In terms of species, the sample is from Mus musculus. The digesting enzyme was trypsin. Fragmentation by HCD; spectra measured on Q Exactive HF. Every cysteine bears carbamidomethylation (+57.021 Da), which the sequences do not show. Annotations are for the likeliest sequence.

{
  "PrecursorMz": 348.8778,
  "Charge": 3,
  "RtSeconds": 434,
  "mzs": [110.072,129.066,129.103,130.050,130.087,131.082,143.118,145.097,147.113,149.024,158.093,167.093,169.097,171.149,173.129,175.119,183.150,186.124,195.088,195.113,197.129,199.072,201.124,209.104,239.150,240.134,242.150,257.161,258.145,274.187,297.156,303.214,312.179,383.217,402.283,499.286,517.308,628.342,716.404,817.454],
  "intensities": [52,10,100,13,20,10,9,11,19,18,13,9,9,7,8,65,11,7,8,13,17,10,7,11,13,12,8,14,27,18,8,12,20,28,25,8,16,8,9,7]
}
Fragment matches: 147.113 -> y_1, 303.214 -> y_2, 402.283 -> y_3, 517.308 -> y_4, 716.404 -> y_6, 817.454 -> y_7, 129.103 -> y_1-H2O, 130.087 -> y_1-NH3, 628.342 -> y_5-NH3
Ranked matches:
- KVTAQDVRK (99%)
Mods: none | Chemical formula: C44H81N15O14 | Calculated mass: 1043.6087 Da | Precursor mass error: +2.7 ppm | Cleavages seen: 6 of 8 | Organism: Mus musculus